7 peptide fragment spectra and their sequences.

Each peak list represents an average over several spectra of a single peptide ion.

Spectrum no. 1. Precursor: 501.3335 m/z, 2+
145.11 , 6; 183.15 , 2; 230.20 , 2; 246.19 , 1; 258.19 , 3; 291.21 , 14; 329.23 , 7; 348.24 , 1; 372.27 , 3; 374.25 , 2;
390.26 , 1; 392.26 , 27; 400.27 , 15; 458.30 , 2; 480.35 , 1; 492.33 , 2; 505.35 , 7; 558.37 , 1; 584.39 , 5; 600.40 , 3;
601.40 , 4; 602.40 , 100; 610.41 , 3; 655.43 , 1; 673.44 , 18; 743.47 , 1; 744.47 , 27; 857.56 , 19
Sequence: (+144.10)-IAAPLTK(+144.10)
Assignment confidence: 99%
Other candidates: none
Identified fragments: y1 = 291.21, y2 = 392.26, y3 = 505.35, y4 = 602.40, y5 = 673.44, y6 = 744.47, b1 = 258.19, b2 = 329.23, b3 = 400.27, b5 = 610.41, y2-H2O = 374.25, y4-H2O = 584.39, y5-H2O = 655.43, a1 = 230.20, a3 = 372.27, precursor-H2O²⁺ = 492.33, whole tag = 145.11

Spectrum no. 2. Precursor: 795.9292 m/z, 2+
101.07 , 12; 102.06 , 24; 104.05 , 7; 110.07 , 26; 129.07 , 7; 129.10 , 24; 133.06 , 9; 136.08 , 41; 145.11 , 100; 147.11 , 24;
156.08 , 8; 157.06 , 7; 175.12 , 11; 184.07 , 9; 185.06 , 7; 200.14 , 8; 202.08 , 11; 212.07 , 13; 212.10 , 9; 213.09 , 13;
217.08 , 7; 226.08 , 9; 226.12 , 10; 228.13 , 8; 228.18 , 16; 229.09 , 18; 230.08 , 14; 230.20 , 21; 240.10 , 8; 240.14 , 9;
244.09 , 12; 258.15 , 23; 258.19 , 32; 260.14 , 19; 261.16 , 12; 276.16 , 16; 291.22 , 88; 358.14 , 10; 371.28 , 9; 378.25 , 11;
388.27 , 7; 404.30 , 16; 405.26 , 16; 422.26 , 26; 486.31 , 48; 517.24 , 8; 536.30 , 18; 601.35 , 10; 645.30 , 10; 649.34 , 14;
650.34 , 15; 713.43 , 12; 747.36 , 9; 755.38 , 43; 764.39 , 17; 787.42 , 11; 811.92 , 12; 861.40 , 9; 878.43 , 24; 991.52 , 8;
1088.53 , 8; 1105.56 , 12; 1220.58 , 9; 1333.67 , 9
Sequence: (+144.10)-ILDNINNNNMK(+144.10)
Assignment confidence: 99%
Other candidates: none
Identified fragments: y1 = 291.22, y2 = 422.26, y3 = 536.30, y4 = 650.34, y5 = 764.39, y6 = 878.43, y7 = 991.52, y8 = 1105.56, y9 = 1220.58, y10 = 1333.67, b1 = 258.19, b2 = 371.28, b3 = 486.31, b5 = 713.43, y5-NH3 = 747.36, y6-NH3 = 861.40, y8-NH3 = 1088.53, a1 = 230.20, precursor-NH3²⁺ = 787.42, imm(M) = 104.05, whole tag = 145.11

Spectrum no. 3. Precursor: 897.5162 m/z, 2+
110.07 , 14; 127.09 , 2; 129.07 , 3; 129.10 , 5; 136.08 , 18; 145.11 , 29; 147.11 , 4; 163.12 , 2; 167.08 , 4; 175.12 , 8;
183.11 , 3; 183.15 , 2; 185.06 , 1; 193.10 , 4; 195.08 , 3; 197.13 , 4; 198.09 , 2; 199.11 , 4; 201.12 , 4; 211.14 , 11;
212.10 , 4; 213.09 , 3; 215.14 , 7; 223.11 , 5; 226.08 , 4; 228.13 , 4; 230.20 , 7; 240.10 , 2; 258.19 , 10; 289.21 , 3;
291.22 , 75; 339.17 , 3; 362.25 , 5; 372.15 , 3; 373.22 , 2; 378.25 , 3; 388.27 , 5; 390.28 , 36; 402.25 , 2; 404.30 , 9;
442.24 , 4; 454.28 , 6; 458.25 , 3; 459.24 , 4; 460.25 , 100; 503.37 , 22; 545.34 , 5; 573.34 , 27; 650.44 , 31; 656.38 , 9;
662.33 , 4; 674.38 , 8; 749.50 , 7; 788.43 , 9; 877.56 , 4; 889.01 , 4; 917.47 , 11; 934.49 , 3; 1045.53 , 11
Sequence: (+144.10)-ISDITNEQVFLVK(+144.10)
Assignment confidence: 99%
Other candidates: none
Identified fragments: y1 = 291.22, y2 = 390.28, y3 = 503.37, y4 = 650.44, y5 = 749.50, y6 = 877.56, b1 = 258.19, b3 = 460.25, b4 = 573.34, b5 = 674.38, b6 = 788.43, b7 = 917.47, b8 = 1045.53, b3-H2O = 442.24, b5-H2O = 656.38, a1 = 230.20, a4 = 545.34, precursor-NH3²⁺ = 889.01, int IT-H2O = 197.13, int IT = 215.14, int QV = 228.13, int NEQ = 372.15, whole tag = 145.11

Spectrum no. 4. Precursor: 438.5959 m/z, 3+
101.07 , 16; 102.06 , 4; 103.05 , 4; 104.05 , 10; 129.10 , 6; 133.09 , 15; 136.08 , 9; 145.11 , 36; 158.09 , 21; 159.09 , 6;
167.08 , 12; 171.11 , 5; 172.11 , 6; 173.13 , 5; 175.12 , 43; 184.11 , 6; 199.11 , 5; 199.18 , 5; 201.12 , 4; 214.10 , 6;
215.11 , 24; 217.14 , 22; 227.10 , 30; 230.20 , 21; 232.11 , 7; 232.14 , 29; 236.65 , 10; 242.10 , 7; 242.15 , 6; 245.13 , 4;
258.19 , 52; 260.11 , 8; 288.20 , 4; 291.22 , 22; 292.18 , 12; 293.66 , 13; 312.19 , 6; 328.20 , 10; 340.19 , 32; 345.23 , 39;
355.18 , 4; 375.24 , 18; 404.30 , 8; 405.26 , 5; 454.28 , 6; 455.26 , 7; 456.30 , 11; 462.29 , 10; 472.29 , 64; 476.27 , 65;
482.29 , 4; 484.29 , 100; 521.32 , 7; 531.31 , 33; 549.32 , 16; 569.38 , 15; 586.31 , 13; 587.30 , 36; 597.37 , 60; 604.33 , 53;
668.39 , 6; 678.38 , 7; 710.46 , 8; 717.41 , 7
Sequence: (+144.10)-LPELLQMIGR
Assignment confidence: 99%
Other candidates: none
Identified fragments: y1 = 175.12, y2 = 232.14, y3 = 345.23, y4 = 476.27, y5 = 604.33, y6 = 717.41, b1 = 258.19, b3 = 484.29, b4 = 597.37, b5 = 710.46, y1-NH3 = 158.09, y2-NH3 = 215.11, y3-NH3 = 328.20, y5-NH3 = 587.30, a1 = 230.20, a3 = 456.30, a4 = 569.38, int IG = 171.11, int PE-CO = 199.11, int MI-CO = 217.14, int PE = 227.10, int QM-CO = 232.11, int LQ = 242.15, int MI = 245.13, int QM = 260.11, int PEL = 340.19, imm(Q) = 101.07, imm(E) = 102.06, imm(M) = 104.05, whole tag = 145.11

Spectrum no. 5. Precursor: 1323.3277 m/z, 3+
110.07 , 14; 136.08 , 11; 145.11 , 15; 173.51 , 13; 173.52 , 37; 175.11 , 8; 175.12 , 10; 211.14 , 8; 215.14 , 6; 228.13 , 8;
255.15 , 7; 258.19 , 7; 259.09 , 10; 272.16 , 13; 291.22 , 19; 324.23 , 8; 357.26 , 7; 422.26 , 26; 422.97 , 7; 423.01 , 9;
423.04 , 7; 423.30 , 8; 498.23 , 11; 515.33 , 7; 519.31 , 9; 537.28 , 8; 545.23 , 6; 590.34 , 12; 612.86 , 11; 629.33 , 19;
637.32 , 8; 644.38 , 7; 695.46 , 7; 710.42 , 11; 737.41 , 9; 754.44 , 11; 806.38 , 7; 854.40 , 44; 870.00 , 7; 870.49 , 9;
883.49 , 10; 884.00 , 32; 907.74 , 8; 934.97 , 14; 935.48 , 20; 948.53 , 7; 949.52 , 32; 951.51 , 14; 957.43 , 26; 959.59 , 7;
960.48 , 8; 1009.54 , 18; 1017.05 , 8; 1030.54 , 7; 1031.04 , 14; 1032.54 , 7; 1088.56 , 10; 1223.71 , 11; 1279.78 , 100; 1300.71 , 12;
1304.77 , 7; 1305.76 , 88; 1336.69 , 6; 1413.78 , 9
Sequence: (+144.10)-IGFGAFVDK(+144.10)PVSPYMYISPPEALENPC(+57.02)YDMK(+144.10)
Assignment confidence: 99%
Other candidates: none
Identified fragments: y1 = 291.22, y2 = 422.26, y3 = 537.28, y6 = 957.43, y13²⁺ = 854.40, b1 = 258.19, b4 = 519.31, b5 = 590.34, b6 = 737.41, b8 = 951.51, b9 = 1223.71, b11²⁺ = 710.42, b14²⁺ = 884.00, b15²⁺ = 949.52, b16²⁺ = 1031.04, int PPEALE = 637.32, imm(Y) = 136.08, whole tag = 145.11

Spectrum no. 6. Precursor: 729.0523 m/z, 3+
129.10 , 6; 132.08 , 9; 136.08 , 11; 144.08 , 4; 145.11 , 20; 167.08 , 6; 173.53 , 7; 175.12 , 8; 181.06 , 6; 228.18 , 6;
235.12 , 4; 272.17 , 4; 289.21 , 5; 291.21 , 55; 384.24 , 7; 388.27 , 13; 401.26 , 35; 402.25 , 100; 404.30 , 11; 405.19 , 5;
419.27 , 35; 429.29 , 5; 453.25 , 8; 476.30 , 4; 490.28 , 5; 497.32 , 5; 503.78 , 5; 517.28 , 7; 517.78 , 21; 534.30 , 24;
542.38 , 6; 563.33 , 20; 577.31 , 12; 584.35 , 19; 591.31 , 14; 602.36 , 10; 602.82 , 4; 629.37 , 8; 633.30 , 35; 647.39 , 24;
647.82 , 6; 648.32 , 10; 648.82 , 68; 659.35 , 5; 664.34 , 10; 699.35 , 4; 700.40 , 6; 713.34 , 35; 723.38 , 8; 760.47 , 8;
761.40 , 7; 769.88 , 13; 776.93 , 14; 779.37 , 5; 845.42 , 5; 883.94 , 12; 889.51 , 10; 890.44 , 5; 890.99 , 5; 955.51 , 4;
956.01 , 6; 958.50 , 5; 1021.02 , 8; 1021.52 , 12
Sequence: (+144.10)-MEIDK(+144.10)EFDELLDQK(+144.10)
Assignment confidence: 99%
Other candidates: none
Identified fragments: y1 = 291.21, y2 = 419.27, y3 = 534.30, y4 = 647.39, y5 = 760.47, y6 = 889.51, y10²⁺ = 776.93, y12²⁺ = 890.99, y13²⁺ = 955.51, b2 = 405.19, b4 = 633.30, b5²⁺ = 453.25, b6²⁺ = 517.78, b7²⁺ = 591.31, b8²⁺ = 648.82, b9²⁺ = 713.34, b10²⁺ = 769.88, b12²⁺ = 883.94, y2-H2O = 401.26, y2-NH3 = 402.25, y3-NH3 = 517.28, y4-H2O = 629.37, a3 = 490.28, precursor-NH3³⁺ = 723.38, int DK(+144.10)EF = 664.34, whole tag = 145.11, y13²⁺ isotope = 956.01

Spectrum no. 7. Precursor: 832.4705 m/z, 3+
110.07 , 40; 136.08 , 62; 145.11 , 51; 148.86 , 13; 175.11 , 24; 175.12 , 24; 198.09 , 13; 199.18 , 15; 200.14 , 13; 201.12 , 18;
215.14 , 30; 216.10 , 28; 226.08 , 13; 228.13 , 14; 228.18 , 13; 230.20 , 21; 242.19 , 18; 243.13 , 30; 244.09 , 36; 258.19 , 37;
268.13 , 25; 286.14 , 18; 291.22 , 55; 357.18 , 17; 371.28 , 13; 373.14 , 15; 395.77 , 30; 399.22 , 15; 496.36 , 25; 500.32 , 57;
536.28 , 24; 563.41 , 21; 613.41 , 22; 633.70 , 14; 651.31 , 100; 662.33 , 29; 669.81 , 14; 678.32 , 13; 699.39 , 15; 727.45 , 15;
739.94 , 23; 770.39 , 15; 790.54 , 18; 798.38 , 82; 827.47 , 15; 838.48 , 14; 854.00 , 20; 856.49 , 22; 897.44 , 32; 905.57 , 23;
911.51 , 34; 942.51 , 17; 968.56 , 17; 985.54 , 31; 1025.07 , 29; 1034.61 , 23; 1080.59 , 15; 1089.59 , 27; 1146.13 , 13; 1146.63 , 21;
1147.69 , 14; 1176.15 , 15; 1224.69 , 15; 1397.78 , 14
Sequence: (+144.10)-ILEINEELSYLEDNLK(+144.10)K(+144.10)
Assignment confidence: 99%
Other candidates: none
Identified fragments: y1 = 291.22, y2 = 563.41, y4 = 790.54, y4²⁺ = 395.77, y5 = 905.57, y6 = 1034.61, y7 = 1147.69, y9 = 1397.78, y9²⁺ = 699.39, b1 = 258.19, b2 = 371.28, b3 = 500.32, b4 = 613.41, b5 = 727.45, b6 = 856.49, b7 = 985.54, b6-H2O = 838.48, a1 = 230.20, int EIN = 357.18, int NEE = 373.14, imm(Y) = 136.08, whole tag = 145.11

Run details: Sample: Plasmodium falciparum. Peptide fragmentation: HCD.